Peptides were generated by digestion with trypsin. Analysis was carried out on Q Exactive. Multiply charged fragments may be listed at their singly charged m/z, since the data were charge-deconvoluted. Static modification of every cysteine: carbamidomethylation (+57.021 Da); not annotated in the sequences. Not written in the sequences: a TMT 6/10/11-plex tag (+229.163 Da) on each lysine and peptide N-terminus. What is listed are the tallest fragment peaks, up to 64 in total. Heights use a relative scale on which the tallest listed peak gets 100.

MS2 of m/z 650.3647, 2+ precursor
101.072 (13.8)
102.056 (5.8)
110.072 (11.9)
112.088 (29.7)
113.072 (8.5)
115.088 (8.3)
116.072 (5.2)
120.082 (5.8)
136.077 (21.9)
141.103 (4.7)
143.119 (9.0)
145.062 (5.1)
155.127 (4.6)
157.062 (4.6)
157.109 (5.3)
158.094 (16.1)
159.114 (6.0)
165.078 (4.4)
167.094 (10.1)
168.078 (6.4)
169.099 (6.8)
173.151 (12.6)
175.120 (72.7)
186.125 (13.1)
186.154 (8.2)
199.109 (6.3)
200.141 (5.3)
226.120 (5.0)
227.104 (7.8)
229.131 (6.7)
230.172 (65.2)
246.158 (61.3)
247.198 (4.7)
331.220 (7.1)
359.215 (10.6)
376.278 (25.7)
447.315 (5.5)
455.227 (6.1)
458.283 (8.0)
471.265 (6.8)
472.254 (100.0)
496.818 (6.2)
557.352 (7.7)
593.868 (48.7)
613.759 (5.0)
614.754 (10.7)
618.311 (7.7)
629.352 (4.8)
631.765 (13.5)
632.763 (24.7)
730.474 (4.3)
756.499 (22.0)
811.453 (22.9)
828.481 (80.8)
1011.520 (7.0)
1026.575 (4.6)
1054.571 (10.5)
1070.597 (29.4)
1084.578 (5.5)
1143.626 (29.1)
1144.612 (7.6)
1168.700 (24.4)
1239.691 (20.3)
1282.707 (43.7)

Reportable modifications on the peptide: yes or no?
Negative.

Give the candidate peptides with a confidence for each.
EVVRDPEAR, almost certain, 98%

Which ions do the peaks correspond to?
102.056,imm E
112.088,imm R-NH3
157.109,y1-H2O
158.094,y1-NH3
175.120,y1
229.131,y2-NH3
230.172,tag ion
246.158,y2
331.220,a1
359.215,b1
455.227,y4-NH3
458.283,b2
471.265,y8(2+)
472.254,y4
557.352,b3
811.453,b5-NH3
828.481,b5
1054.571,b7

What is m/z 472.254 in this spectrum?
m/z: 472.254 | Ion: y4 | Description: the last 4 residues (PEAR), charge 1+

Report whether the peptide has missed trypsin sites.
Cleavage was missed after R4, for a total of 1.

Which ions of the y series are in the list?
y1, y2, y4 and y8.

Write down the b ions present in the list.
b1, b2, b3, b5 and b7.